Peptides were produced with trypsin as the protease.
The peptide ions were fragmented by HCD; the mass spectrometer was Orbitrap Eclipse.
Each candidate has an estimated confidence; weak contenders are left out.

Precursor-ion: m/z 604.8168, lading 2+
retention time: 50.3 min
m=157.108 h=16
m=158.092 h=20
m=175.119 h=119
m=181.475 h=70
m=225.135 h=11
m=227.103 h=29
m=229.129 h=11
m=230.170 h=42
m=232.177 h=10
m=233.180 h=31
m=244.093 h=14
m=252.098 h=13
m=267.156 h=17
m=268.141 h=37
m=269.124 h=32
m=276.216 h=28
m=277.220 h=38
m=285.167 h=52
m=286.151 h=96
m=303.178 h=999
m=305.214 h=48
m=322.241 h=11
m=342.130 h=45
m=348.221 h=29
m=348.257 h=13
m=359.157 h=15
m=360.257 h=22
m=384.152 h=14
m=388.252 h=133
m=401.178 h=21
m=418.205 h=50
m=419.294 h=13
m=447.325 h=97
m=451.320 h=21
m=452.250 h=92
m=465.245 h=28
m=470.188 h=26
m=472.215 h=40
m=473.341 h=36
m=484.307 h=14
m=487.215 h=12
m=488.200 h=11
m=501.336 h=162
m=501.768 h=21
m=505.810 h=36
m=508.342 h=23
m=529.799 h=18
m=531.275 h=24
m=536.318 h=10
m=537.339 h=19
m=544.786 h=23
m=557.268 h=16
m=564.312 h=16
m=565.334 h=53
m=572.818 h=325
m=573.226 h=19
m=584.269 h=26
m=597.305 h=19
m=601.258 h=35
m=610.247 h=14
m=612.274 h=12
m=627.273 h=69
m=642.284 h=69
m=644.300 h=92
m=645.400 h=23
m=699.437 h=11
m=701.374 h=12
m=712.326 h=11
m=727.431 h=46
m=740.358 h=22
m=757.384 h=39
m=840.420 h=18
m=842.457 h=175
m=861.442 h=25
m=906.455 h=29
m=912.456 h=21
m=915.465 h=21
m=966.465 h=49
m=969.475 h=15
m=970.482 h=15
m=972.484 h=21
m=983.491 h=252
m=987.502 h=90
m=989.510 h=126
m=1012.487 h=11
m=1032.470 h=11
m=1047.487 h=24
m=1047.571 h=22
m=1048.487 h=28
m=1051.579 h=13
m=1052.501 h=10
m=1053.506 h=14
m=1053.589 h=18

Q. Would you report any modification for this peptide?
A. Yes, specifically a TMTpro tag on the N-terminus and oxidation on M1.

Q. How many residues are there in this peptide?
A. The peptide has 7 residues.

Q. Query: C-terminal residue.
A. Arginine [R].

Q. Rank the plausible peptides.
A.
#1 (tmtpro)-M(ox)IPEDQR | firm

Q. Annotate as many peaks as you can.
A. 157.108 is y1-H2O; 158.092 is y1-NH3; 175.119 is y1; 285.167 is y2-H2O; 286.151 is y2-NH3; 303.178 is y2; 305.214 is cleaved tag; 342.130 is PED internal; 401.178 is y3-NH3; 418.205 is y3; 452.250 is b1; 470.188 is PEDQ internal; 501.336 is b2-CH4SO; 537.339 is a2; 565.334 is b2; 572.818 is p-CH4SO²⁺; 627.273 is y5-NH3; 644.300 is y5; 727.431 is b4-CH4SO; 740.358 is y6-NH3; 757.384 is y6; 842.457 is b5-CH4SO; 906.455 is b5

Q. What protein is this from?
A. Plectin (Plec, Q9QXS1, Mus musculus), residues 3739 to 3745.